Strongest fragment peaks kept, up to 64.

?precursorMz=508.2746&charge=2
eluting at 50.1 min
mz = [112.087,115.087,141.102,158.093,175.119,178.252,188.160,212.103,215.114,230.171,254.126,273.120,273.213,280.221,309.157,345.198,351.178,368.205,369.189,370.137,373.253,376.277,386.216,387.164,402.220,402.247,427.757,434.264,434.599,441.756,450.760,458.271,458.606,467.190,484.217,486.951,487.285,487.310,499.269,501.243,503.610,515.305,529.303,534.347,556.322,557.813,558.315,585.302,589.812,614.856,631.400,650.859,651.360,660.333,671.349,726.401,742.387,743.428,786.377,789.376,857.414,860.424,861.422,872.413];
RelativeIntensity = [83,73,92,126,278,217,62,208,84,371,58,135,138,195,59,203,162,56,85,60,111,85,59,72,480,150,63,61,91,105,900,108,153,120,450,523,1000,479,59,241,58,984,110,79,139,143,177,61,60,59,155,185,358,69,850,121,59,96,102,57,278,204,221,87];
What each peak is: y4 at 501.243, y6 at 671.349, b1 at 345.198, b2 at 402.220, b3 at 515.305, b5 at 726.401, b6^2+ at 441.756, y2-NH3 at 273.120, y3-NH3 at 387.164, y4-NH3 at 484.217, a3 at 487.310, parent-H2O^2+ at 499.269, int(PNR) at 368.205, immonium R-NH3 at 112.087, intact tag at 230.171
Best candidate: (tmt)-DGIPNRD
Estimated probability: 95%
PTMs: a TMT 6/10/11-plex tag on the N-terminus; Molecular formula: C39[13C]4H71N12[15N]O15; Intensity explained: 37%; Protein: CRISPR-associated protein, CT1132 family (Dhaf_3938, B8FSG4); Location: 14-20; Species: Desulfitobacterium hafniense; Measured neutral mass: 1014.535 Da; Peptide ends: one end was not made by the enzyme; Order not shown by the fragments: P4-N5

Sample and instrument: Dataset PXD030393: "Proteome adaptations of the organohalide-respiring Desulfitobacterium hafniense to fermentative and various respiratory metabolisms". The sample comes from Desulfitobacterium hafniense DCB-2. The sample: strain: DCB-2; material: cells; extract: OFF-Gel peptide fraction; fraction: 01. The digesting enzyme was trypsin. How were the spectra acquired? On Orbitrap Fusion Lumos, using HCD.